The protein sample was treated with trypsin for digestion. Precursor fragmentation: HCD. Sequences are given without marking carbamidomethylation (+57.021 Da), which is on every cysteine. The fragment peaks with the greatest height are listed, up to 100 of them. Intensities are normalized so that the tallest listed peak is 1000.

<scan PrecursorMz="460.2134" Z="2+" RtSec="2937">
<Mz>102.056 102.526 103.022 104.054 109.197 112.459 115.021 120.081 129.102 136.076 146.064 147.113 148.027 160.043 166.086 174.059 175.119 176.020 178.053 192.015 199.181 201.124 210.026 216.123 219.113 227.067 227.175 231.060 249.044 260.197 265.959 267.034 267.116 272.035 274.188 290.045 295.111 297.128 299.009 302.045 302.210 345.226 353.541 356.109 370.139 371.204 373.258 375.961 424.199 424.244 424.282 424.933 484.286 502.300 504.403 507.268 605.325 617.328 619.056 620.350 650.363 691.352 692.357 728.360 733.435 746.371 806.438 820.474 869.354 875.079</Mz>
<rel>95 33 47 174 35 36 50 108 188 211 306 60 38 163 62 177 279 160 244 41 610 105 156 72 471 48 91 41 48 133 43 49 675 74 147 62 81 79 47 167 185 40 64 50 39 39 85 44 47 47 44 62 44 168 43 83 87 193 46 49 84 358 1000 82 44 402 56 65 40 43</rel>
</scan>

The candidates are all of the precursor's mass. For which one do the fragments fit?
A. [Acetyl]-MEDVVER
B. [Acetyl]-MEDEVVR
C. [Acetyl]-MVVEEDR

(B)
Matched b and y fragment ions: 5 for A, 7 for B and 3 for C.

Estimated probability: 0.99
Ion assignments: y1 at 175.119; y2 at 274.188; y3 at 373.258; y4 at 502.300; y5 at 617.328; y6 at 746.371; b1 at 174.059; y4-18 at 484.286; y6-18 at 728.360; a1 at 146.064; E immonium at 102.056; M immonium at 104.054